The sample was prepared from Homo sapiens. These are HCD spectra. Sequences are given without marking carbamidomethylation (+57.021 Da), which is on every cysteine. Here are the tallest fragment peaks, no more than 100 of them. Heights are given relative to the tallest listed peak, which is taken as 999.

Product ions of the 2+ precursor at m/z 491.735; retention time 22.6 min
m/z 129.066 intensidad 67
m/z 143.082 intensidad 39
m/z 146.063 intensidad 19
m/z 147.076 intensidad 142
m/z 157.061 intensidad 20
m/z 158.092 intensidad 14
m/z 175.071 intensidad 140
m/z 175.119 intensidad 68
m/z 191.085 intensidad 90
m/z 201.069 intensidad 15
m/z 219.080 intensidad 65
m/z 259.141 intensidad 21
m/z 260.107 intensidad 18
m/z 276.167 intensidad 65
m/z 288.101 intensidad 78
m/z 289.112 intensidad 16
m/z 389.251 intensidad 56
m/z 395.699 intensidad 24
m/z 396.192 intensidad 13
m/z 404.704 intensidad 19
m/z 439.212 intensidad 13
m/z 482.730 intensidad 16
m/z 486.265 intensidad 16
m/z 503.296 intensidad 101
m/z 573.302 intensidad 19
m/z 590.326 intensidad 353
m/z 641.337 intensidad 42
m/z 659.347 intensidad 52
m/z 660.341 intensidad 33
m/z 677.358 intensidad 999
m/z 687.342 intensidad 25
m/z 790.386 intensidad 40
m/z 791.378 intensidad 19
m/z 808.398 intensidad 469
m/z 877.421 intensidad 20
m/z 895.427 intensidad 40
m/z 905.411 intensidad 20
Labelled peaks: a2 147.076 | b2-H2O 157.061 | y1-NH3 158.092 | b2 175.071 | y1 175.119 | SM-CO internal 191.085 | SM-H2O internal 201.069 | SM internal 219.080 | y2-NH3 259.141 | y2 276.167 | b3-H2O 288.101 | SSN internal 289.112 | y3 389.251 | y7-H2O^2 395.699 | y7-NH3^2 396.192 | y7^2 404.704 | y8-H2O^2 439.212 | precursor-H2O^2 482.730 | y4-NH3 486.265 | y4 503.296 | y5-NH3 573.302 | y5 590.326 | y6-H2O 659.347 | y6 677.358 | y7-H2O 790.386 | y7-NH3 791.378 | y7 808.398 | y8-H2O 877.421 | y8 895.427
Best match: SSMSSNLTR - very high
Modifications: none | Intensity explained: 92% | Bonds covered: 8 of 8 | Protein's organism: Homo sapiens | Precursor neutral mass: 981.455 Da | Order taken from the database: none